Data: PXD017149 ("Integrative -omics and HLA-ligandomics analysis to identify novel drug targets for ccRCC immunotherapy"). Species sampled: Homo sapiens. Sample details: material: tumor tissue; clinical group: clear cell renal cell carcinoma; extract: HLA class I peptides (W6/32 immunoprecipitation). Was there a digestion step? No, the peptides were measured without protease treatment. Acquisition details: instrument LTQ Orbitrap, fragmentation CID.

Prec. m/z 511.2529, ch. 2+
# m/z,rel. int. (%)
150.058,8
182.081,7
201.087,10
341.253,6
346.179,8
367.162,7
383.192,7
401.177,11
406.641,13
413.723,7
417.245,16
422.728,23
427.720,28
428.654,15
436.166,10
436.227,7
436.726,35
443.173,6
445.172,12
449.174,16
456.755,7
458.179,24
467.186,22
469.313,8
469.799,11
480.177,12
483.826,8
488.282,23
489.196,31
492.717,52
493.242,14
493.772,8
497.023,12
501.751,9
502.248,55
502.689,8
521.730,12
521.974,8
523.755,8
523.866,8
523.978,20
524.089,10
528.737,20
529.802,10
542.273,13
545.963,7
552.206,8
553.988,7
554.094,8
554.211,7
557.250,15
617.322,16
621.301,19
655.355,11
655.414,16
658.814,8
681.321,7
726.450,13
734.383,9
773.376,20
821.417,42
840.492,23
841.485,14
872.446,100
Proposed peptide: AESIDRTVM
Assignment confidence: secure, 99%
PTMs: none
Elemental formula: C41H72N12O16S
Explained intensity: 33%
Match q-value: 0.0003
Protein: Amino acid transporter heavy chain SLC3A1 (SLC3A1, Q07837)
Protein positions: 387-395
Order taken from the database: A1-E2, D5-T7
Peak annotations: 150.058 (y1+) | 201.087 (b2+) | 383.192 (b4-H2O+) | 427.720 (b8-H2O++) | 436.726 (b8++) | 502.248 (prec-H2O++) | 621.301 (y5+) | 734.383 (y6+) | 773.376 (b7+) | 821.417 (y7+) | 872.446 (b8+)